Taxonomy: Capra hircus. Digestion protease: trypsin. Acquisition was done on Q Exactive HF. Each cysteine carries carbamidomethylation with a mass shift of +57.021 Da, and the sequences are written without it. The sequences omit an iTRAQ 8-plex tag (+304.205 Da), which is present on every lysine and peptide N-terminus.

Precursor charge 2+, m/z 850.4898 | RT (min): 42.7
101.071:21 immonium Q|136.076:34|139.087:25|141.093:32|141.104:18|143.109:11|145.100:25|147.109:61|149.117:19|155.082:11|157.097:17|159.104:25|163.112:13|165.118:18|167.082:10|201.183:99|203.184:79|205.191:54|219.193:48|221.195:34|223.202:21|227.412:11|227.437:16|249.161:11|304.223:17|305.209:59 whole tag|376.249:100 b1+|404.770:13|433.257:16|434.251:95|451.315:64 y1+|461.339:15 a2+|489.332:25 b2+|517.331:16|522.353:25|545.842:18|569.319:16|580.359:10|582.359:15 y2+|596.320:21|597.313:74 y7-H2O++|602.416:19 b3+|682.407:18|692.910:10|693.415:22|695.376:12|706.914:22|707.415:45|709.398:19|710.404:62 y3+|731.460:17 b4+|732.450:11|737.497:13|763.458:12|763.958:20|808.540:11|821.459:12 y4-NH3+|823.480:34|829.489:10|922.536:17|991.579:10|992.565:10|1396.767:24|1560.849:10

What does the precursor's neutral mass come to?
The calculation (m/z − 1.00728) × 2 returns 1698.965 Da.

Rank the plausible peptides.
1. ALLEMQQMK, probability 99%

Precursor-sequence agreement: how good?
The theoretical m/z is 850.4884, which gives an error of +1.7 ppm.

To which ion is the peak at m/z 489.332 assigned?
The m/z 489.332 peak is b2+, meaning the first 2 residues (AL), charge 1+.